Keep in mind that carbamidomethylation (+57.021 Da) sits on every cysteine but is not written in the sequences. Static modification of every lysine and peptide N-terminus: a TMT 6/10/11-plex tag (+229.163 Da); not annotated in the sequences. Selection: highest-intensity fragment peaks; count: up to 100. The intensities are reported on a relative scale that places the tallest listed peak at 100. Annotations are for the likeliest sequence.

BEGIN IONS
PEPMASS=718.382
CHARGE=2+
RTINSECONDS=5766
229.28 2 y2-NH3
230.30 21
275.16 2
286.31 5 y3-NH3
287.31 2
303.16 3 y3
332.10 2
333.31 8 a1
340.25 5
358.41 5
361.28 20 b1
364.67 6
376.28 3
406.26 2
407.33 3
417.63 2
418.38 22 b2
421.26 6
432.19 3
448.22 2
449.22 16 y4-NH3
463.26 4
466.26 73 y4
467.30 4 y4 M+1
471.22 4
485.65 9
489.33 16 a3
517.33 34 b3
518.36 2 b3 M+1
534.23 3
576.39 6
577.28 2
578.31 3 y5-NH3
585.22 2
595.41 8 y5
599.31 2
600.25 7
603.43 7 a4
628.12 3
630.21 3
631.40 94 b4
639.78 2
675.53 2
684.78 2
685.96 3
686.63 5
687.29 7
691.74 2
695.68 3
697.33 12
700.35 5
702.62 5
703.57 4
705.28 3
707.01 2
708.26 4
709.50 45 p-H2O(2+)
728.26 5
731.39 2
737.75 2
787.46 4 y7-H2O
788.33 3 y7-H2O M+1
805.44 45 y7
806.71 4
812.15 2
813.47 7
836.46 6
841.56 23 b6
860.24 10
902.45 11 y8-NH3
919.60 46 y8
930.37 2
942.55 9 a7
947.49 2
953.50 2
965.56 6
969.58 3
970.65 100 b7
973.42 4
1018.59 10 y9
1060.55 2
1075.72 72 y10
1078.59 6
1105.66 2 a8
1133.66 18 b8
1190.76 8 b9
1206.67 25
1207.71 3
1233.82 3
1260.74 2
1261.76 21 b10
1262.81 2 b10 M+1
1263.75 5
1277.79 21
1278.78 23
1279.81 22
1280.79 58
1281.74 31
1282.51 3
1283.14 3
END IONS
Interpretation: MGVNPLEYGAR [99%]
Mods: only the fixed ones; Molecular formula: C60[13C]4H103N16[15N]O18S; Calculated monoisotopic mass: 1434.7492 Da; Bonds covered: 9 of 10; Protein: YgeY family selenium metabolism-linked hydrolase (PAPYR_7431, A0ABQ8UGZ3); Species: Paratrimastix pyriformis; Neutral mass: 1434.749 Da; Stretches of unproven order: P5-L6

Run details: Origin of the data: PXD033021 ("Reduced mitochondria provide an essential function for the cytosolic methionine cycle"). Sample organism: Paratrimastix pyriformis. Proteins were subjected to digestion with trypsin. Acquisition: CID on Orbitrap Fusion. Fragment m/z values are accurate only to about 0.5.